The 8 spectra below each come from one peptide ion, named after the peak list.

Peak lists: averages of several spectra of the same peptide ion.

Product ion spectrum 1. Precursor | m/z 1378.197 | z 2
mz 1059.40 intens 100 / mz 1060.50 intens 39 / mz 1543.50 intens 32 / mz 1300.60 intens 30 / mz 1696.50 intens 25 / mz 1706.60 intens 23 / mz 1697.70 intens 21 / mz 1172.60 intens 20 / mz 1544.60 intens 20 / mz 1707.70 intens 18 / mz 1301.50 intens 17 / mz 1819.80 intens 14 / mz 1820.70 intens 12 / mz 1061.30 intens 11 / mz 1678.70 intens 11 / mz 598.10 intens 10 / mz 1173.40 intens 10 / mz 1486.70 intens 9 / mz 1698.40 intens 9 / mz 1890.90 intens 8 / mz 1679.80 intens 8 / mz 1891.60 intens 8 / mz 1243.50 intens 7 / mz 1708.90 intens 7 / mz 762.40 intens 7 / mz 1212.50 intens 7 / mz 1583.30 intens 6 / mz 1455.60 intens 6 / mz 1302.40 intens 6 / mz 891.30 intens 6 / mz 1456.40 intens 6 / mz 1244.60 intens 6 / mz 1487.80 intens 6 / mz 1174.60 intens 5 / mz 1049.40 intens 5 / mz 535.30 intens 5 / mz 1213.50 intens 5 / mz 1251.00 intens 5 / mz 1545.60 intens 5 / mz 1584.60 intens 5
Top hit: APSAGVDGPLALYGWGALPAENISLC[+57.0215]R [99%]
Mods: carbamidomethylation on C26
Chemical formula: C123H191N33O37S
Backbone bonds with an ion: 13 of 26
Protein match: Protein bassoon (Bsn, O88778)
Protein positions: 1609-1635
Species: Rattus norvegicus
Residues the ladder does not order: A1-D7, G8-L10, P19-A20, N22-I23, S24-R27
Ions assigned: 535.30 = y4; 598.10 = b7; 762.40 = y6; 891.30 = y7; 1049.40 = b12; 1059.40 = y9; 1060.50 = y9 isotope; 1172.60 = y10; 1173.40 = y10 isotope; 1212.50 = b13; 1213.50 = b13 isotope; 1243.50 = y11; 1244.60 = y11 isotope; 1300.60 = y12; 1301.50 = y12 isotope; 1455.60 = b15; 1456.40 = b15 isotope; 1486.70 = y13; 1487.80 = y13 isotope; 1543.50 = y14; 1544.60 = y14 isotope; 1678.70 = b18-H2O; 1679.80 = b18-H2O isotope; 1696.50 = b18; 1697.70 = b18 isotope; 1706.60 = y15; 1707.70 = y15 isotope; 1819.80 = y16; 1820.70 = y16 isotope; 1890.90 = y17

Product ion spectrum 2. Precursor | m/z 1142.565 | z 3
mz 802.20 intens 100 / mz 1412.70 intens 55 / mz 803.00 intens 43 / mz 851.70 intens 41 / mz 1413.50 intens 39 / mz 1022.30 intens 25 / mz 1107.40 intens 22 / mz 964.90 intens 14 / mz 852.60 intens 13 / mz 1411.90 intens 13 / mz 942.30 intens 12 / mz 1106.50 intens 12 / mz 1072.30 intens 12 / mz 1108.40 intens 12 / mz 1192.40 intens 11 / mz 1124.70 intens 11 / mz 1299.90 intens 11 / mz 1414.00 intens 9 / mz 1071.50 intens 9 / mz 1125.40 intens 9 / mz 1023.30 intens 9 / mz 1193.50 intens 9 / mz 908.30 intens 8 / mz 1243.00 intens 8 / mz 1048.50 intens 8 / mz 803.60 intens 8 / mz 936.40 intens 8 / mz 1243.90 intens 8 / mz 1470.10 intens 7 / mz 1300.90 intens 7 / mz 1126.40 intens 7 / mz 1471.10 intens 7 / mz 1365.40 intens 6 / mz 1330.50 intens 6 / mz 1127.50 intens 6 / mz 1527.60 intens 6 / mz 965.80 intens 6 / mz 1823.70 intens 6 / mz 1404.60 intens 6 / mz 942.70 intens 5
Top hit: ENEDDPQNTVAAVDLLVPGVGELFGGSLREER [90%]
Mods: none
Chemical formula: C146H233N41O54
Backbone bonds with an ion: 13 of 31
Residues the ladder does not order: E1-E3, P6-Q7, V10-A11, P18-R32
Ions assigned: 802.20 = y15(2+); 851.70 = y16(2+); 908.30 = y17(2+); 942.30 = b8; 964.90 = y18(2+); 1022.30 = y19(2+); 1071.50 = y20(2+); 1107.40 = y21(2+); 1125.40 = b10-NH3; 1126.40 = b10-NH3 isotope; 1192.40 = y23(2+); 1243.00 = y24(2+); 1299.90 = y25(2+); 1412.70 = y27(2+); 1470.10 = y28(2+); 1527.60 = y29(2+); 1823.70 = b17

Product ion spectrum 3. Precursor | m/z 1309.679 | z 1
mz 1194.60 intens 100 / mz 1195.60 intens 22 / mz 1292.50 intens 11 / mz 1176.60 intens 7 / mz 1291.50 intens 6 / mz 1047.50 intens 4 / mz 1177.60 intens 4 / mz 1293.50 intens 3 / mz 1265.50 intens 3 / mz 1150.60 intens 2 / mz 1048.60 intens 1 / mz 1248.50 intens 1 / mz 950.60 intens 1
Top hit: DFPLTGYVELR [90%]
Mods: none
Chemical formula: C61H92N14O18
Backbone bonds with an ion: 2 of 10
Residues the ladder does not order: P3-R11
Ions assigned: 1047.50 = y9; 1048.60 = y9 isotope; 1194.60 = y10; 1195.60 = y10 isotope; 1292.50 = precursor-NH3

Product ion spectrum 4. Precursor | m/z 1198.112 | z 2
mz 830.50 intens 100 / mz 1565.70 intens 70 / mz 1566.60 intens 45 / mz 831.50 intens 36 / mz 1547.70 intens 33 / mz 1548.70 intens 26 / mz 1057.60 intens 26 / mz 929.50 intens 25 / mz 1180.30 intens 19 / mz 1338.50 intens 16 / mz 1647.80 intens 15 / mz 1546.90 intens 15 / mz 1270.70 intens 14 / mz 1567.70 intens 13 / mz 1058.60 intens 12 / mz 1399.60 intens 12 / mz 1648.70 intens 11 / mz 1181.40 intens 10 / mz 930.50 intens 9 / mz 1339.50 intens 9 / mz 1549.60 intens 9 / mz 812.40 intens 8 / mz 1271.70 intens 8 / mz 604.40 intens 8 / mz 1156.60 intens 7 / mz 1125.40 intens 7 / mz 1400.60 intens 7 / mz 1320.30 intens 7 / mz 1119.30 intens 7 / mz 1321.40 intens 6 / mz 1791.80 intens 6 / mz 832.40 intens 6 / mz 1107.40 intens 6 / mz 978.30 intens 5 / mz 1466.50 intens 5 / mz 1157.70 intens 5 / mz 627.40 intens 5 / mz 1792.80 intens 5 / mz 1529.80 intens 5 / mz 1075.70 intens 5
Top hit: ASSTC[+57.0215]QLTFENVKVPETSVLGK [99%]
Mods: carbamidomethylation on C5
Chemical formula: C103H171N27O36S
Backbone bonds with an ion: 11 of 21
Protein match: Short/branched chain specific acyl-CoA dehydrogenase, mitochondrial (Acadsb, P70584)
Protein positions: 257-278
Species: Rattus norvegicus
Residues the ladder does not order: A1-S2, T4-L7, P15-E16, T17-K22
Ions assigned: 604.40 = y6; 812.40 = y8-H2O; 830.50 = y8; 831.50 = y8 isotope; 929.50 = y9; 930.50 = y9 isotope; 978.30 = b9-H2O; 1057.60 = y10; 1058.60 = y10 isotope; 1075.70 = y19(2+); 1107.40 = b10-H2O; 1119.30 = y20(2+); 1125.40 = b10; 1156.60 = y11; 1157.70 = y11 isotope; 1270.70 = y12; 1271.70 = y12 isotope; 1338.50 = b12; 1339.50 = b12 isotope; 1399.60 = y13; 1400.60 = y13 isotope; 1466.50 = b13; 1529.80 = y14-NH3; 1546.90 = y14; 1547.70 = b14-H2O; 1565.70 = b14; 1566.60 = b14 isotope; 1647.80 = y15; 1648.70 = y15 isotope; 1791.80 = b16; 1792.80 = b16 isotope

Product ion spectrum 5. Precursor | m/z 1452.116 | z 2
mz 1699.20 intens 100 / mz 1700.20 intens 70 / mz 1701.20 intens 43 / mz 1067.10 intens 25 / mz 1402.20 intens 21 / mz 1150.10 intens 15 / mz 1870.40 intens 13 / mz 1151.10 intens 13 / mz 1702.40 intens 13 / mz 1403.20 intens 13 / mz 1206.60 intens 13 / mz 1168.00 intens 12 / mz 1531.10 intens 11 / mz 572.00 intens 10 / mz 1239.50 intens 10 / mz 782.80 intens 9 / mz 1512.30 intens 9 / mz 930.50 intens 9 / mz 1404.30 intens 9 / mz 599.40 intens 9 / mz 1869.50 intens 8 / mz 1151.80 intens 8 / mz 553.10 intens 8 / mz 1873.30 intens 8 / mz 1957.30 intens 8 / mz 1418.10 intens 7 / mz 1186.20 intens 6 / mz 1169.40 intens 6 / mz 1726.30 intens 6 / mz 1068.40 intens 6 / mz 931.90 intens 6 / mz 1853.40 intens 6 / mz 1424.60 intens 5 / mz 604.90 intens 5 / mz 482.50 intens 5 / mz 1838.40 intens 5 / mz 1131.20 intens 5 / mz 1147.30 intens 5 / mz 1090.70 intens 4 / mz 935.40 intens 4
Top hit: C[+39.9949]STC[+57.0215]LPATC[+57.0215]GLPAEYATHFTEAFC[+57.0215]R [90%]
Mods: cyclised carbamidomethylation on C1, carbamidomethylation on C4, carbamidomethylation on C9 and carbamidomethylation on C24
Backbone bonds with an ion: 8 of 24
Protein match: Citron rho-interacting kinase (Cit, E9PSL7)
Protein positions: 1429-1453
Species: Rattus norvegicus
Residues the ladder does not order: C1-C4, P6-C9, G10-E14, A16-T17, F19-E21, A22-R25
Ions assigned: 553.10 = y4; 604.90 = b5; 930.50 = y7; 935.40 = y16(2+); 1067.10 = y8; 1150.10 = y20(2+); 1186.20 = b11-H2O; 1206.60 = y21(2+); 1239.50 = y10; 1402.20 = y11; 1403.20 = y11 isotope; 1869.50 = y16

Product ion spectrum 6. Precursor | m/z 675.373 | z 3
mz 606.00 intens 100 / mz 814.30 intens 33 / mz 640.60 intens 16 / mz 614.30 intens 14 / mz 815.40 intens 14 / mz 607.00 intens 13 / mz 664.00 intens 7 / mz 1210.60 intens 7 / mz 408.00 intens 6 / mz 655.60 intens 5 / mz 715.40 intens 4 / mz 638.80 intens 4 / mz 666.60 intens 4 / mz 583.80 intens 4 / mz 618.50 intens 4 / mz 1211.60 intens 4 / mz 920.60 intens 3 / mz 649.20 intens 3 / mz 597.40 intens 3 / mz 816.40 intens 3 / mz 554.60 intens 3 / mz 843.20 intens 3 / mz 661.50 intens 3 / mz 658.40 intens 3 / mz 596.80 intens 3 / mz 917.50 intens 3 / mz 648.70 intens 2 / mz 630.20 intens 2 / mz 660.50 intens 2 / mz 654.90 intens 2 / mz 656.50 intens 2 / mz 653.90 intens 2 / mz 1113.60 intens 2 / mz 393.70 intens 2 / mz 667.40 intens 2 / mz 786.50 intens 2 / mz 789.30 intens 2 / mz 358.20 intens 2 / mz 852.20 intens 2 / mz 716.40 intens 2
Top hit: AIHQQHVPPVQQSLNSLK [90%]
Mods: none
Chemical formula: C89H146N28O26
Backbone bonds with an ion: 7 of 17
Residues the ladder does not order: A1-I2, H3-H6, P9-V10, S13-K18
Ions assigned: 606.00 = y11(2+); 614.30 = y16(3+); 618.50 = b11(2+); 655.60 = y12(2+); 661.50 = y6; 715.40 = b6; 716.40 = b6 isotope; 789.30 = y7; 814.30 = b7; 815.40 = b7 isotope; 917.50 = y8; 920.60 = y16(2+); 1113.60 = y10; 1210.60 = y11; 1211.60 = y11 isotope

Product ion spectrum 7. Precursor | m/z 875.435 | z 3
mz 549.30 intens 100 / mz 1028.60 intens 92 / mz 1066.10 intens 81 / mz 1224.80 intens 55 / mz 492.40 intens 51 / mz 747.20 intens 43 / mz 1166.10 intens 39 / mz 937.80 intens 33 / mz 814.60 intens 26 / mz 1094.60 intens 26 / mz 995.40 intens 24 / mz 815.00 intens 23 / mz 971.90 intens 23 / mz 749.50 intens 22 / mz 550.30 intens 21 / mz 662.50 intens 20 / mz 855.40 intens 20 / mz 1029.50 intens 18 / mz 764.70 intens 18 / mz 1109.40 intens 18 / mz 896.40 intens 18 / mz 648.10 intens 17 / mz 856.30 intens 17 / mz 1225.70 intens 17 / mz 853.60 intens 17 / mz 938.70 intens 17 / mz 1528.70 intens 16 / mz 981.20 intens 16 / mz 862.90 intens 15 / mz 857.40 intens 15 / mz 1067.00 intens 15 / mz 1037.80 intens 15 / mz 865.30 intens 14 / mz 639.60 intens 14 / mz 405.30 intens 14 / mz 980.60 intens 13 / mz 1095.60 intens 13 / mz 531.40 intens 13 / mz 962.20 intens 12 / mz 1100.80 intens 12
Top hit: ELEEFVQSSGEHGVVVFSLGSM[+15.9949]IK [90%]
Mods: oxidation on M22
Chemical formula: C116H182N28O39S
Backbone bonds with an ion: 10 of 23
Residues the ladder does not order: E1-F5, Q7-S8, S9-V14, V16-F17, M22-K24
Ions assigned: 549.30 = y10(2+) or y16-H2O(3+); 648.10 = b5; 747.20 = b6; 764.70 = b14(2+); 814.60 = b15(2+); 855.40 = b16-NH3(2+) or b16-H2O(2+); 937.80 = b17(2+); 962.20 = b8; 971.90 = b18-H2O(2+); 981.20 = b18(2+); 1028.60 = b19-H2O(2+); 1037.80 = b19(2+); 1066.10 = b20(2+); 1100.80 = b21-H2O(2+); 1109.40 = b21(2+); 1528.70 = b14

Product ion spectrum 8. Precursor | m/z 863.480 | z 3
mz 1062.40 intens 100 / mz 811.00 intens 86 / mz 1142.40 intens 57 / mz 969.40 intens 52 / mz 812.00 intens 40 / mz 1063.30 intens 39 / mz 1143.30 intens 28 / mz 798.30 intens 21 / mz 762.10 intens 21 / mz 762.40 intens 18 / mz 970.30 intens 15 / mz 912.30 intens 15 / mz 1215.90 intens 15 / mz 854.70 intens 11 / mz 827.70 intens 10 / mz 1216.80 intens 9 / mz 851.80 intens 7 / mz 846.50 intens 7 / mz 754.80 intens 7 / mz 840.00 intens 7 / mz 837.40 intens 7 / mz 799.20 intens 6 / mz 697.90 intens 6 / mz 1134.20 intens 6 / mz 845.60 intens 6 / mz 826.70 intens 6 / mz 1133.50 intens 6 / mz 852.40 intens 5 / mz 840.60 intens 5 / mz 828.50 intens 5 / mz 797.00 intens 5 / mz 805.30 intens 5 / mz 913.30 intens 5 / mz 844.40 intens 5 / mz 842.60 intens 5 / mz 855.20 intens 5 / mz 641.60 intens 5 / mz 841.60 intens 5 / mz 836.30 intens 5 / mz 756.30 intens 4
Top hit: ASFC[+57.0215]WNDLSLLQSITRLPIILK [99%]
Mods: carbamidomethylation on C4
Chemical formula: C119H194N30O32S
Backbone bonds with an ion: 10 of 21
Protein match: 2-Hydroxyacid oxidase 2 (Hao2, Q07523)
Protein positions: 203-224
Species: Rattus norvegicus
Residues the ladder does not order: A1-S2, Q12-K22
Ions assigned: 641.60 = y11(2+); 697.90 = y12(2+); 754.80 = y13(2+); 762.10 = b13(2+) or y19(3+); 798.30 = y14(2+); 811.00 = y20(3+); 854.70 = y15(2+); 912.30 = y16(2+); 969.40 = y17(2+); 1062.40 = y18(2+); 1142.40 = y19(2+); 1215.90 = y20(2+)

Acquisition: The sample was prepared from Rattus norvegicus. Fragmented using CID. Fragment masses are of low resolution, good to about 0.5 m/z.